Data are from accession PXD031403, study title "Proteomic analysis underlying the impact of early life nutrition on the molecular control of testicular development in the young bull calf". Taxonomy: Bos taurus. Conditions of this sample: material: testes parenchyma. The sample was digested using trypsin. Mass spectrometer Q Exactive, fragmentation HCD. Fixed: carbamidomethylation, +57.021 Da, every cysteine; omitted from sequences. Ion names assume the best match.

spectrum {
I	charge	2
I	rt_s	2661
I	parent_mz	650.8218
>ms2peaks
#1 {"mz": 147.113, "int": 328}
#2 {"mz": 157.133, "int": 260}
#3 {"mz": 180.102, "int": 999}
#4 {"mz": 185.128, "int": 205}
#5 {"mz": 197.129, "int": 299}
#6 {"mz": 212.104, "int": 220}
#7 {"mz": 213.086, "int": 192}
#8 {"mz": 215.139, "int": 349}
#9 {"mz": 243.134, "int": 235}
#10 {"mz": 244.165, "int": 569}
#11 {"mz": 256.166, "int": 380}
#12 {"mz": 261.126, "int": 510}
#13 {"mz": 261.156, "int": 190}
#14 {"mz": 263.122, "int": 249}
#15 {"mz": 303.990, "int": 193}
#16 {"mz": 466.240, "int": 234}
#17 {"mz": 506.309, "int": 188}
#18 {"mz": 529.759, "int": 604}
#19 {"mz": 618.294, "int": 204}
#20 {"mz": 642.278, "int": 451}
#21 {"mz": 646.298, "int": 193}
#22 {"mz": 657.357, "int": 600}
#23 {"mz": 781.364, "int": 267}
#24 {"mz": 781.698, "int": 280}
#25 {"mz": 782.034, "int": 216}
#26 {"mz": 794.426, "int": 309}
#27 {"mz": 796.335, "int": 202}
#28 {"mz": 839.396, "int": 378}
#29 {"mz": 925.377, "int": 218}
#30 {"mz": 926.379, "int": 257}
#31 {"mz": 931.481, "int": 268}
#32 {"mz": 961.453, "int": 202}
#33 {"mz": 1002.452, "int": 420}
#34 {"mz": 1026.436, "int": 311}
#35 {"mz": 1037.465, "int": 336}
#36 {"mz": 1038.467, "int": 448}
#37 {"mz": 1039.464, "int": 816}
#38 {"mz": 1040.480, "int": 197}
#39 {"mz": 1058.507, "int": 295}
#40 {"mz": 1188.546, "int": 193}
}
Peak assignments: y9+ 961.453, y10+ +P 1058.507, y10++ 529.759, b2+ +EL 243.134, y10-H2O+ 1040.480, b10-H2O+ 1037.465, a2+ 215.139
Sequences that fit:
* ELPSEEVEAAAR: weak, 60%
Measured neutral mass: 1299.629 Da